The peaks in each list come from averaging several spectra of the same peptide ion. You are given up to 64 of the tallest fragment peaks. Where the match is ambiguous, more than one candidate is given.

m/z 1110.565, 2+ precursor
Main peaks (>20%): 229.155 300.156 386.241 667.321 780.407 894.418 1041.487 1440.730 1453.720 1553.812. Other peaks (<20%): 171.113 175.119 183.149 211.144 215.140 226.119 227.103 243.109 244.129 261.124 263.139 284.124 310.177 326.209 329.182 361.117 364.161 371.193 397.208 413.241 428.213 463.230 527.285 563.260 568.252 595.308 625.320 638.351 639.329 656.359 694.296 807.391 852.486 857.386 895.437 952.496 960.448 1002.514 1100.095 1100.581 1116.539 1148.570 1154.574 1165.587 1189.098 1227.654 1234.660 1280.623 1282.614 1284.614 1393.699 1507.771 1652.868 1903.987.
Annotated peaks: y2 +YK (310.18); y5 +GVE (595.31); y12 (1440.73); y13 +L (1553.81); y14 +V (1652.87); b5 (568.25); b6 +V (667.32); b7 +L (780.41); a6 (639.33); int PEH (364.16); int PEHV (463.23)
First choice: GFPEHVLPEYLETLGVEYK (confidence 0.90)
Mods: none | Formula: C105H154N22O31 | Matched intensity: 21% | Cleavages seen: 5 of 18 | Order not fixed by the main ion series: G1-H5, P8-L14, G15-E17, Y18-K19

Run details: The sample originates from Escherichia coli. Peptide fragmentation: HCD.